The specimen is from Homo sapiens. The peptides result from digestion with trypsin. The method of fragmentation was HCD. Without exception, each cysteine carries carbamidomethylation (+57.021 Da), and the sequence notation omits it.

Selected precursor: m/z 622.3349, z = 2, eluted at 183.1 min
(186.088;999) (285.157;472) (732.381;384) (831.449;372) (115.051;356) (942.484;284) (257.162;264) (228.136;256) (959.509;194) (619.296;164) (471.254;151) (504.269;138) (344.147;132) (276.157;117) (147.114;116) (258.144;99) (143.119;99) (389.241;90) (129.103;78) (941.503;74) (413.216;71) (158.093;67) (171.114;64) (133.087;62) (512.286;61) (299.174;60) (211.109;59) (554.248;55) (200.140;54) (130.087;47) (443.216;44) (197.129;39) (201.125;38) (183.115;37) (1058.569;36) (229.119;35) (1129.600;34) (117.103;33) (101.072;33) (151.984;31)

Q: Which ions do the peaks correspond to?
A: 186.088 -> b2; 285.157 -> b3; 732.381 -> y6; 831.449 -> y7; 115.051 -> b1; 942.484 -> y8-NH3; 257.162 -> a3; 228.136 -> int. VQ; 959.509 -> y8; 619.296 -> y5; 471.254 -> y8-H2O 2+; 504.269 -> y4; 344.147 -> int. LDD; 276.157 -> y2; 147.114 -> y1; 258.144 -> y2-H2O; 143.119 -> int. AV-CO; 389.241 -> y3; 129.103 -> y1-H2O; 941.503 -> y8-H2O; 413.216 -> b4; 158.093 -> a2; 171.114 -> int. AV; 512.286 -> b5; 299.174 -> int. AVQ; 200.140 -> int. VQ-CO; 130.087 -> y1-NH3; 443.216 -> int. VLDD; 201.125 -> int. LD-CO; 1058.569 -> y9; 229.119 -> int. LD; 101.072 -> imm(Q)

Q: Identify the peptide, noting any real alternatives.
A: (+43.01)-AAVQVLDDIEK
How sure: 0.99

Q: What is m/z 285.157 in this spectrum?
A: m/z: 285.157 | Ion: b3 | Description: the first 3 residues (AAV), charge 1+

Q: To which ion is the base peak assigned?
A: m/z 186.088, ion b2, the first 2 residues (AA), charge 1+.

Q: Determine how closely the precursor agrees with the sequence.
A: By calculation the m/z is 622.3301, which means an error of +7.8 ppm.